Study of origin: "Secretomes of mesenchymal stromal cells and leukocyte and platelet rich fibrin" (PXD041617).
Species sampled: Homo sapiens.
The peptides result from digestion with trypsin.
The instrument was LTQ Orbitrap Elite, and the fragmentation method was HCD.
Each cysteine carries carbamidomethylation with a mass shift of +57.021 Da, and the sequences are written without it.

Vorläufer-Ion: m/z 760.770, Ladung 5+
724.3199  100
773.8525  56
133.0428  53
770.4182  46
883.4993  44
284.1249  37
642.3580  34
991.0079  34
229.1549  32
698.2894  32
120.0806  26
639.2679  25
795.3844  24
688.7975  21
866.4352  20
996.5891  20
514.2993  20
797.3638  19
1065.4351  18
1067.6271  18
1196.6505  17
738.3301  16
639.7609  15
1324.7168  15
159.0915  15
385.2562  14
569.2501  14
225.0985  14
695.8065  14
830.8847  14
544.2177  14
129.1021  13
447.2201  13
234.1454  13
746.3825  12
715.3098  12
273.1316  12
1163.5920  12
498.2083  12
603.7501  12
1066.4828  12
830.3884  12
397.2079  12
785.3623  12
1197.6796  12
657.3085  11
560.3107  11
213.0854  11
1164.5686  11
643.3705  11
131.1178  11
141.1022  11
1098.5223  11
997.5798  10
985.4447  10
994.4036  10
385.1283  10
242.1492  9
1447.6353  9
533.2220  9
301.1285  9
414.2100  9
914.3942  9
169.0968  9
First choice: APDAGGCLHADPDLGVLCPTGCQLQEALLQQERPI [0.98]
Mods: only the fixed ones | Formula: C160H259N47O54S3 | Calculated mass: 3798.8128 Da | From protein: Fibrinogen beta chain (FGB, P02675) | Peptide ends: one end was not made by the enzyme
Peak identities: 229.1549 y2 | 385.2562 y3 | 514.2993 y4 | 642.3580 y5 | 770.4182 y6 | 883.4993 y7 | 996.5891 y8 | 1067.6271 y9 | 1196.6505 y10 | 1324.7168 y11 | 991.0079 y17++ | 169.0968 b2 | 284.1249 b3 | 1065.4351 b11 | 533.2220 b11++ | 639.2679 b13++ | 695.8065 b14++ | 1447.6353 b15 | 724.3199 b15++ | 773.8525 b16++ | 830.3884 b17++ | 715.3098 b15-H2O++ | 141.1022 a2 | 213.0854 int PD | 242.1492 int QL | 414.2100 int QER | 544.2177 int PTGCQ | 133.0428 immonium C(cam) | 830.8847 b17++ isotope